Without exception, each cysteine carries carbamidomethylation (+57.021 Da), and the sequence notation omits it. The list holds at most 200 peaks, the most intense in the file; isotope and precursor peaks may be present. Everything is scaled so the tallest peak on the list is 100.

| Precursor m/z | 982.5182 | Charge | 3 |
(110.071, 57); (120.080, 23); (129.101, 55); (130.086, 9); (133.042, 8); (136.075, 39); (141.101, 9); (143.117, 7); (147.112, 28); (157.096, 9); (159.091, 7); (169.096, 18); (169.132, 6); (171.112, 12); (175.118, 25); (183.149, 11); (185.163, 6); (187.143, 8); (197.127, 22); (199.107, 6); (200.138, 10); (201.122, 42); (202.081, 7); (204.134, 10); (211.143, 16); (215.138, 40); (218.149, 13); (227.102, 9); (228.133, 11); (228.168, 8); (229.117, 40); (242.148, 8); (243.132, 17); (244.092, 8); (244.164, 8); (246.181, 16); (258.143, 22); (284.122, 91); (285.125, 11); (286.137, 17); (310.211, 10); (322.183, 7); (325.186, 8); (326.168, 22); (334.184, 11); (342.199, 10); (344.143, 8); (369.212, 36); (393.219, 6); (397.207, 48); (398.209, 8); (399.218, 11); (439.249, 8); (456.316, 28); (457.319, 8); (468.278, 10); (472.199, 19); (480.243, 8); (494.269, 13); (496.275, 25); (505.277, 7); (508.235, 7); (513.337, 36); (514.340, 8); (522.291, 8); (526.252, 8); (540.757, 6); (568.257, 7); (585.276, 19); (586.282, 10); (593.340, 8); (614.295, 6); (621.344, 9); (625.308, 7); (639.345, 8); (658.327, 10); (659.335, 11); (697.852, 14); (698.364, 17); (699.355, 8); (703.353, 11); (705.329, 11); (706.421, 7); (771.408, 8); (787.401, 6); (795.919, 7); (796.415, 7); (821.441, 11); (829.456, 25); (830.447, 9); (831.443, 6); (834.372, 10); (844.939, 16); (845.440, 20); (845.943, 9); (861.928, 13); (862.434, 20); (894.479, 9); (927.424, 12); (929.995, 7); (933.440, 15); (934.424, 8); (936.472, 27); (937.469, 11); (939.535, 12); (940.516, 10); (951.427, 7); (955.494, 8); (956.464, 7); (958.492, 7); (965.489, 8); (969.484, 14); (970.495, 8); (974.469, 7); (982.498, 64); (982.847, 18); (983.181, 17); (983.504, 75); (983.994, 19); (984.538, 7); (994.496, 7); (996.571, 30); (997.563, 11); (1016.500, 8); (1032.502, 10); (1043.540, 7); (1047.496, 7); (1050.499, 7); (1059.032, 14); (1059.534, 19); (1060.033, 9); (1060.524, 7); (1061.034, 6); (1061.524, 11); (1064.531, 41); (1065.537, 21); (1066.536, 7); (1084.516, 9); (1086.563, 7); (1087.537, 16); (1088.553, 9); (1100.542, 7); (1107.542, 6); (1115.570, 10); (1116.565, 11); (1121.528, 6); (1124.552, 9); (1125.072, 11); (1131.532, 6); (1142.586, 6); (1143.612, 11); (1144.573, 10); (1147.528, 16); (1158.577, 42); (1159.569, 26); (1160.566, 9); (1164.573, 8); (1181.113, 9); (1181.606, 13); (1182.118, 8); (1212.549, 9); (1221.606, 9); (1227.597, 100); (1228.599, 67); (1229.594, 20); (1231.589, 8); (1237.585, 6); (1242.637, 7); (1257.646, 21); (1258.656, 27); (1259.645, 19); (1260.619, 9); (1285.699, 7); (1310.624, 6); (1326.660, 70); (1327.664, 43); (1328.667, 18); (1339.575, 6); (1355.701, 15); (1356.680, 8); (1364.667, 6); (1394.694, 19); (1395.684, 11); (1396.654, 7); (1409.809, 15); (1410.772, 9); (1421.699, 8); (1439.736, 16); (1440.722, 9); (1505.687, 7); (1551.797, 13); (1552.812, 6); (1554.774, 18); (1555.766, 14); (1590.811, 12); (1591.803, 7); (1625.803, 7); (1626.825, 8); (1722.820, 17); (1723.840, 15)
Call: DLDQLLKEETGLPVHVAEEPLNCVVK (90%)
Modified residues: only the fixed ones; Formula: C129H213N33O43S; Calculated monoisotopic mass: 2944.5216 Da; Mass error: +3.8 ppm; Intensity explained: 27%; Bonds covered: 17 of 25; Precursor neutral mass: 2944.533 Da; Order not fixed by the main ion series: D1-L2, K7-E8, E9-L12, P13-V14, L21-N22, C23-V24
Fragment matches:
ion	m/z
y1	147.112
y2	246.181
y4	505.277
y7	829.456
y8	958.492
y9	1087.537
y10	1158.577
y11	1257.646
y12	1394.694
y12^2	697.852
y14	1590.811
y14^2	795.919
y21^2	1181.113
b2	229.117
b3	344.143
b4	472.199
b5	585.276
b6	698.364
b8	955.494
b12	1355.701
b14	1551.797
b15^2	844.939
b16^2	894.479
b17^2	929.995
b18^2	994.496
b19^2	1059.032
b20^2	1107.542
y1-H2O	129.101
y1-NH3	130.086
y2-H2O	228.168
y14-NH3^2	787.401
y20-H2O^2	1115.570
b5-NH3	568.257
a2	201.122
int(LPV)	310.211
int(PLN)	325.186
int(PVH)	334.184
int(TGLP)	369.212
imm. H	110.071
imm. C(cam)	133.042
b5+i	586.282
y14^2+i	796.415
b15^2+i	845.440
b15^2+2i	845.943
b19^2+i	1059.534
b19^2+2i	1060.033
y21^2+i	1181.606
y21^2+2i	1182.118
y11+i	1258.656
b14+i	1552.812
y14+i	1591.803

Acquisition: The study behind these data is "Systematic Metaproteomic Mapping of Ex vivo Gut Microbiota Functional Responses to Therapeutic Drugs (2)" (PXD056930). Ex vivo fecal microbiota cultured with drugs; proteins trypsin-digested; label-free nanoLC-MS/MS on C18 tip column, 1 h gradient, Orbitrap Exploris 480, DDA top-15 HCD. Recorded for this sample: organism: human gut metagenome; material: feces (ex vivo cultured gut microbiota). Digested with trypsin. For these measurements the instrument was Orbitrap Exploris 480 and fragmentation was done by HCD.